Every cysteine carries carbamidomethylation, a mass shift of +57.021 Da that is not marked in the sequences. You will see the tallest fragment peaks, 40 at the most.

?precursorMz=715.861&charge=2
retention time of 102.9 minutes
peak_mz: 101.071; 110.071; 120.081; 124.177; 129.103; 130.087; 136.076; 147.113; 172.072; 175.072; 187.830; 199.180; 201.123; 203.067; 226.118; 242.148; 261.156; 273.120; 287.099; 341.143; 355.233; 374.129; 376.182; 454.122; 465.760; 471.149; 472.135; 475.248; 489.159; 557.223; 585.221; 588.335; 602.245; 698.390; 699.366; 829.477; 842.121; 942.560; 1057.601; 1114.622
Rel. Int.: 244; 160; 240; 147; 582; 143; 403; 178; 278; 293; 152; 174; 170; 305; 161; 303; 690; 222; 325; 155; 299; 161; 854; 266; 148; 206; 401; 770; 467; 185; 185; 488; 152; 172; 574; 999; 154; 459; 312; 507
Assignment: DSNGDIIQLVDNK - near certain, 99%
PTMs: none | Calculated monoisotopic mass: 1429.7049 Da | Explained intensity: 77% | Protein: Aspartate--tRNA ligase, mitochondrial (MSD1, P15179) | Location: 74-86 | Organism: Saccharomyces cerevisiae | Neutral mass: 1429.707 Da
Assignments: 147.11 is y1+ | 261.16 is y2+ | 376.18 is y3+ | 475.25 is y4+ | 588.34 is y5+ | 829.48 is y7+ | 942.56 is y8+ | 1057.60 is y9+ | 1114.62 is y10+ | 203.07 is b2+ | 374.13 is b4+ | 489.16 is b5+ | 602.25 is b6+ | 129.10 is y1-H2O+ | 130.09 is y1-NH3+ | 698.39 is y6-H2O+ | 699.37 is y6-NH3+ | 471.15 is b5-H2O+ | 472.14 is b5-NH3+ | 585.22 is b6-NH3+ | 175.07 is a2+ | 172.07 is internal-NG | 287.10 is internal-NGD | 355.23 is internal-IIQ | 101.07 is imm. Q

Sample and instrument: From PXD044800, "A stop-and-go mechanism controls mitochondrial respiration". Sample source (organism): Saccharomyces cerevisiae. The study asks how assembly of respiratory complex IV and ATP synthase (complex V) is coordinated in yeast mitochondria, identifying the protein Mra1 as a brake on complex IV assembly. Mitochondria from wild-type and knockout yeast were analysed by complexome profiling (blue-native gel slices) and by differential label-free proteomics of triplicate mitochondrial preparations. Conditions of this sample: material: mitochondria. Enzyme used for proteolysis: trypsin. Measurements were performed with Orbitrap Exploris 480 as the instrument.